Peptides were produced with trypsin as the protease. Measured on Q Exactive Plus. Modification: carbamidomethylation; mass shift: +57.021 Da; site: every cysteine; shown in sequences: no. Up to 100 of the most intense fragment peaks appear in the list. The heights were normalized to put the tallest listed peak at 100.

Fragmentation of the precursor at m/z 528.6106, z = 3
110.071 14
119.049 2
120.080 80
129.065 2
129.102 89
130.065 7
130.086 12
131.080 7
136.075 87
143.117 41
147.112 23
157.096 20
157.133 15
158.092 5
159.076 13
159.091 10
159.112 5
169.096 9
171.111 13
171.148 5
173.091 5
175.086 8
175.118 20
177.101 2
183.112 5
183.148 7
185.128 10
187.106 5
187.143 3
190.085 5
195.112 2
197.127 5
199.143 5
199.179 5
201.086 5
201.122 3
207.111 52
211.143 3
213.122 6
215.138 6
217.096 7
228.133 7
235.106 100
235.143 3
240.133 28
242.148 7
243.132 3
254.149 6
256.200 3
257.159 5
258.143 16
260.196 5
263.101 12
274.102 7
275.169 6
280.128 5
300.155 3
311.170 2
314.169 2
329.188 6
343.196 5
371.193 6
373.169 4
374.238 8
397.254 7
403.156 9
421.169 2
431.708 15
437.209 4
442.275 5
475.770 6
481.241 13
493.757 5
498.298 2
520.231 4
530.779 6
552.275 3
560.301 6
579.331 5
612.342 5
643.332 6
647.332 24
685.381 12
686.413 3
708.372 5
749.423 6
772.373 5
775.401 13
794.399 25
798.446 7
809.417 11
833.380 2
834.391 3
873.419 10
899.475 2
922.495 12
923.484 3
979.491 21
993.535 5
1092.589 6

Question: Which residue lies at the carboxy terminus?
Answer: It is lysine (K).

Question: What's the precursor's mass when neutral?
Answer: 1582.810 Da, i.e. (m/z − 1.00728) × 3.

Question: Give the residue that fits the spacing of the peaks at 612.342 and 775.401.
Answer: The two peaks differ by 163.059; this matches tyrosine (Y), residue mass 163.063.

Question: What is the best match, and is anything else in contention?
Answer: AYVSALGFYNTHLK (confidence 0.99)

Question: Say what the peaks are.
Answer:
mz,ion
147.112,y1
260.196,y2
397.254,y3
498.298,y4
612.342,y5
775.401,y6
979.491,y8
1092.589,y9
235.106,b2
809.417,b8
129.102,y1-H2O
130.086,y1-NH3
481.241,y8-H2O++
217.096,b2-H2O
207.111,a2
131.080,SA-CO internal
143.117,LG-CO internal
157.133,AL-CO internal
159.076,SA internal
159.112,VS-CO internal
169.096,VS-H2O internal
171.111,LG internal
185.128,AL internal
187.106,VS internal
240.133,VSA-H2O internal
242.148,ALG internal
258.143,VSA internal
110.071,immonium H
120.080,immonium F
136.075,immonium Y

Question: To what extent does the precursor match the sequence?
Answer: Error in ppm: -2.8 (calculated m/z 528.6121).